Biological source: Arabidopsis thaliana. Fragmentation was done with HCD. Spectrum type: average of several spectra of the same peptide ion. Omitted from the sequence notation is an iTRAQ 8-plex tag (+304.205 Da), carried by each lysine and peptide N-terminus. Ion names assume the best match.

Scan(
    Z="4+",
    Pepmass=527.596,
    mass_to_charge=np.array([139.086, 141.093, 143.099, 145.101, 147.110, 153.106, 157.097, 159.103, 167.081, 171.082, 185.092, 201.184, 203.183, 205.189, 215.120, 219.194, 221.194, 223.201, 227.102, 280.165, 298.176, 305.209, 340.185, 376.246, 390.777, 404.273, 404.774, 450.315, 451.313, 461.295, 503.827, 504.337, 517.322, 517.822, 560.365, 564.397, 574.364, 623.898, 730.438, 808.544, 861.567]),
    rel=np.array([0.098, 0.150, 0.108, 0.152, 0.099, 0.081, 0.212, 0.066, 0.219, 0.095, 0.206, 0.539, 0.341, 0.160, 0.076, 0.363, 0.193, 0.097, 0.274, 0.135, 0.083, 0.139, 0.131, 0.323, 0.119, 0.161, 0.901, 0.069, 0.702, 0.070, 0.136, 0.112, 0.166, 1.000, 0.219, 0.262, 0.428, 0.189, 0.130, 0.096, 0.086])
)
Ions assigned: 451.313 = y1+ | 564.397 = y2+ | 861.567 = y5+ | 376.246 = b1+ | 808.544 = b2+ | 404.774 = b2++ | 517.822 = b4++ | 574.364 = b5++ | 623.898 = b6++ | 157.097 = int(PS-CO) | 167.081 = int(PS-H2O) | 185.092 = int(PS) | 227.102 = int(PE) | 280.165 = int(PSL-H2O) | 298.176 = int(PSL) | 340.185 = int(PEL) | 305.209 = tag ion
Peptide: AKPELVPSLLK
Match confidence: confident
Molecular formula: C77[13C]21H171N22[15N]3O24; Theoretical neutral mass: 2106.3544 Da; Intensity explained: 59%; Cleavages seen: 7 of 10; Species: Arabidopsis thaliana; Order taken from the database: P3-E4, P7-L9